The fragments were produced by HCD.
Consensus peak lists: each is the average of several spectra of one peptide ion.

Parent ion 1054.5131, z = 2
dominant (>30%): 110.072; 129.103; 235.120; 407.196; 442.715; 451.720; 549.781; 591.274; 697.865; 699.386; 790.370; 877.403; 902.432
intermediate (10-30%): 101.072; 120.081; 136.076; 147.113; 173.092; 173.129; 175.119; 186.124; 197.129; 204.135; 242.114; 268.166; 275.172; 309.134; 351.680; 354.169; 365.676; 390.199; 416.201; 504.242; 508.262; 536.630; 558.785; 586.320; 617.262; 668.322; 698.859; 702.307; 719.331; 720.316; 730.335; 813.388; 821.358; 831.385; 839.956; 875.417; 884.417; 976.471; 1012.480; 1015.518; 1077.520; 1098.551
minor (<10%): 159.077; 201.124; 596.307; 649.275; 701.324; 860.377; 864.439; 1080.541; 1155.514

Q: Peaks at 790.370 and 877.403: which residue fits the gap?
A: The two peaks differ by 87.033; this matches serine (S), residue mass 87.032.

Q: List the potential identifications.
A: HPHM[Oxidation]NITALTVSAQSNDAGK
How sure: 99%

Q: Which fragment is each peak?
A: y9+ 877.403 | y1-H2O+ 129.103 | y6+ 591.274 | b2+ 235.120 | y8+ 790.370 | Imm-H 110.072 | y2+ 204.135 | y3+ 275.172 | y10+ 976.471 | y11+ 1077.520 | y7-NH3+ 702.307 | y7+ 719.331 | b3-H2O+ 354.169 | y1+ 147.113 | y2-H2O+ 186.124 | y5+ 504.242 | y4+ 390.199 | Imm-Q 101.072 | y7-H2O+ 701.324 | y9-NH3+ 860.377

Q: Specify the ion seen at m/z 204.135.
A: The peak at m/z 204.135 comes from y2+, that is, the last 2 residues (GK), charge 1+.